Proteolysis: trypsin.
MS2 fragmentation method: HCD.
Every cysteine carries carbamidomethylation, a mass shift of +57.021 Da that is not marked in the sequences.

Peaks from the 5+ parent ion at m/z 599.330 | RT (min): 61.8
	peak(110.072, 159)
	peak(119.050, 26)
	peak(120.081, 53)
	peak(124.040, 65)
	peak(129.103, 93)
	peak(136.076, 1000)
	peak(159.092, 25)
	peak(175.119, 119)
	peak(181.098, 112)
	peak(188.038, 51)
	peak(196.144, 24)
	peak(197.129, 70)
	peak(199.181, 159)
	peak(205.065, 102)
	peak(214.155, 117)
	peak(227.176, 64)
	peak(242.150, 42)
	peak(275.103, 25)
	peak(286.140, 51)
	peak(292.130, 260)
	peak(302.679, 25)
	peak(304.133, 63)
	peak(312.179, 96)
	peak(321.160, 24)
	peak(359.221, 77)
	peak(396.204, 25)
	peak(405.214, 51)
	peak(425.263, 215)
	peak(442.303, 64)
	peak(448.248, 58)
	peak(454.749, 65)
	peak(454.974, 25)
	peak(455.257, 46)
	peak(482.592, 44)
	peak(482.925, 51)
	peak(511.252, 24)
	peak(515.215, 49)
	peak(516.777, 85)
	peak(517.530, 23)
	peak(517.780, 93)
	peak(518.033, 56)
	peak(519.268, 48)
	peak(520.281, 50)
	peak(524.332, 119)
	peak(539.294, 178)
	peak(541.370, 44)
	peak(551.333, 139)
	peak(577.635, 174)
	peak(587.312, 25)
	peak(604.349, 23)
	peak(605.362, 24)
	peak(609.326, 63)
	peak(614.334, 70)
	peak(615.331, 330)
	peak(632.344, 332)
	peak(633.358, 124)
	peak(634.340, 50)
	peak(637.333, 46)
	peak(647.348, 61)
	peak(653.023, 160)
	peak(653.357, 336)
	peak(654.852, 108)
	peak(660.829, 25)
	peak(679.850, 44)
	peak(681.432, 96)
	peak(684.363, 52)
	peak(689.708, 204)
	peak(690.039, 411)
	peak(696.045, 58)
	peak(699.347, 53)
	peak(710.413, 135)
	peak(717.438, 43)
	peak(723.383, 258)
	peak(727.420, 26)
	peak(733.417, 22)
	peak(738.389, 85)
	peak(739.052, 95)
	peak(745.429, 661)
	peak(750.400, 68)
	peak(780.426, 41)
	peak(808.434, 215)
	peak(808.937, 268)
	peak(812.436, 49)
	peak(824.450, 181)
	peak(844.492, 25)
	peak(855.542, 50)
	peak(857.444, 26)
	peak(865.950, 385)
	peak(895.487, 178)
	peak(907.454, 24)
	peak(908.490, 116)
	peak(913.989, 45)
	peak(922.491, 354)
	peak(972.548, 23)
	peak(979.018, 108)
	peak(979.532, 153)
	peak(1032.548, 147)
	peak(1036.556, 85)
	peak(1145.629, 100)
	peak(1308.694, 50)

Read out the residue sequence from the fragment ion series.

The precursor sits at m/z 599.330 with charge 5+, so the neutral mass is 2991.614 Da.

y ladder (C-terminus first), start = water + proton (19.018):
y1 175.119: +156.101 = R
y2 312.179: +137.060 = H
y3 425.263: +113.084 = L/I
y4 524.332: +99.069 = V
y5 710.413: +186.081 = W
y6 824.450: +114.037 = N
y7 895.487: +71.037 = A
y8 1032.548: +137.061 = H
y9 1145.629: +113.081 = L/I
y10 1308.694: +163.065 = Y
Last y ion to MH+: 1683.93 = an unresolved gap

b ions: N-terminus first, starting mass one proton (1.007):
b2 205.065: +204.058 = a gap that may be G + M(+15.99) (this step gives no order)
b3 304.133: +99.068 = V
b5 519.268: +215.135 = a gap that may be K + S (this step gives no order)
b6 632.344: +113.076 = L/I
b7 745.429: +113.085 = L/I
b8 908.490: +163.061 = Y
b9 1036.556: +128.066 = Q

Joining the ladders at b 1036.556 and y 1308.694: 648.38 = an unresolved gap

Partial sequence: [gap 204.058]V[gap 215.135]LLYQ[gap 648.38]YLHANWVLHR. Mass does not tell L from I, so L stands for either.

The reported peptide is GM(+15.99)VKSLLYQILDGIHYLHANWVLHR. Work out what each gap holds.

GM(+15.99) accounts for the 204.058 gap (calc. 204.057).
KS accounts for the 215.135 gap (calc. 215.127).
ILDGIH accounts for the 648.38 gap (calc. 648.360).
Its calculated mass is 2991.591 Da, and the precursor gives 2991.614.

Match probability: 0.90
Fragment assignments: 175.12 is y1 | 312.18 is y2 | 425.26 is y3 | 524.33 is y4 | 710.41 is y5 | 824.45 is y6 | 895.49 is y7 | 448.25 is y7^2 | 1032.55 is y8 | 516.78 is y8^2 | 1145.63 is y9 | 1308.69 is y10 | 654.85 is y10^2 | 723.38 is y11^2 | 482.59 is y11^3 | 520.28 is y12^3 | 808.43 is y13^2 | 539.29 is y13^3 | 865.95 is y14^2 | 577.64 is y14^3 | 922.49 is y15^2 | 615.33 is y15^3 | 653.02 is y16^3 | 205.07 is b2 | 304.13 is b3 | 519.27 is b5 | 632.34 is b6 | 745.43 is b7 | 908.49 is b8 | 454.75 is b8^2 | 1036.56 is b9 | 857.44 is y14-NH3^2 | 913.99 is y15-NH3^2 | 614.33 is b6-H2O | 681.43 is b7-CH4SO | 727.42 is b7-H2O | 844.49 is b8-CH4SO | 972.55 is b9-CH4SO | 604.35 is a6 | 717.44 is a7 | 199.18 is internal LL-CO | 214.16 is internal QI-CO | 227.18 is internal LL | 242.15 is internal QI | 286.14 is internal LDG | 292.13 is internal YQ | 405.21 is internal LYQ | 442.30 is internal KSLL | 110.07 is Imm-H | 136.08 is Imm-Y | 159.09 is Imm-W | 482.93 is y11^3 iso1 | 653.36 is y16^3 iso1 | 808.94 is y13^2 iso1